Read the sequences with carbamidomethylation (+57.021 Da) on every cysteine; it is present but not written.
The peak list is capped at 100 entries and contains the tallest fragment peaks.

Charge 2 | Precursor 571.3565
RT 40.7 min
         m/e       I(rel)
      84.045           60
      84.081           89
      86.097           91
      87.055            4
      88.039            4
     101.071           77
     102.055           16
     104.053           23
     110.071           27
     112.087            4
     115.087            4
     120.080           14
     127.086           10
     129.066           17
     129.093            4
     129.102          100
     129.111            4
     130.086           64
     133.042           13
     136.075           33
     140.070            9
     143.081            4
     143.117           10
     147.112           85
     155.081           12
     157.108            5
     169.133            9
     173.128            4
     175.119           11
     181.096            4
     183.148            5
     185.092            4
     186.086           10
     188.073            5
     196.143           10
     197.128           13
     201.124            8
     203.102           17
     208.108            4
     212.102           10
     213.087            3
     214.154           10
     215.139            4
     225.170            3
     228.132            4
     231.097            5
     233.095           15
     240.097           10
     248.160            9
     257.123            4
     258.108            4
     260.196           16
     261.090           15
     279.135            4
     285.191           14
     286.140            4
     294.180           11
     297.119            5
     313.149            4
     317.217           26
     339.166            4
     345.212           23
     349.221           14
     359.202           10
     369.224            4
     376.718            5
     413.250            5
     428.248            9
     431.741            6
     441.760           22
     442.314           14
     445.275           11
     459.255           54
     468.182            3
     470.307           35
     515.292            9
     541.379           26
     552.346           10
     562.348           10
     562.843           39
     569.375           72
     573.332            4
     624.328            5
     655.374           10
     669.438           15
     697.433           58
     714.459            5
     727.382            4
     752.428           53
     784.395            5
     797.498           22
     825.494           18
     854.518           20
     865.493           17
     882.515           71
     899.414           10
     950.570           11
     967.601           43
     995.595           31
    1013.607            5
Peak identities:
ion	m/z
y1	147.112
y2	260.196
y3	317.217
y4	445.275
y5	573.332
b4	470.307
b5	569.375
b5++	285.191
b6	697.433
b6++	349.221
b7	825.494
b7++	413.250
b8	882.515
b8++	441.760
b9	995.595
y1-H2O	129.102
y1-NH3	130.086
y4-NH3	428.248
y6-NH3	655.374
b5-NH3	552.346
b8-NH3	865.493
a1	129.111
a4	442.314
a5	541.379
a6	669.438
a7	797.498
a8	854.518
a9	967.601
precursor-H2O++	562.348
precursor-NH3++	562.843
LS-CO internal	173.128
QG internal	186.086
LS internal	201.124
VQ internal	228.132
QQ internal	257.123
Imm-Q-NH3	84.045
Imm-K-NH3	84.081
Imm-L/I	86.097
Imm-Q	101.071
Imm-R-NH3	112.087
Sequence: RLSIVQQGLK
How sure: 99%
Close rivals: none close
Formula: C50H92N16O14
Calculated monoisotopic mass: 1140.6979 Da
Error: +0.5 ppm
Explained intensity: 66%
Bonds covered: 6 of 9
Observed mass: 1140.698 Da
Order not fixed by the main ion series: R1-I4

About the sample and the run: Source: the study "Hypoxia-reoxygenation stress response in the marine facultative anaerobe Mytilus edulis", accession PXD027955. The sample analysed here came from Mytilus edulis. Digest: trypsin. Analysis was carried out on Q Exactive.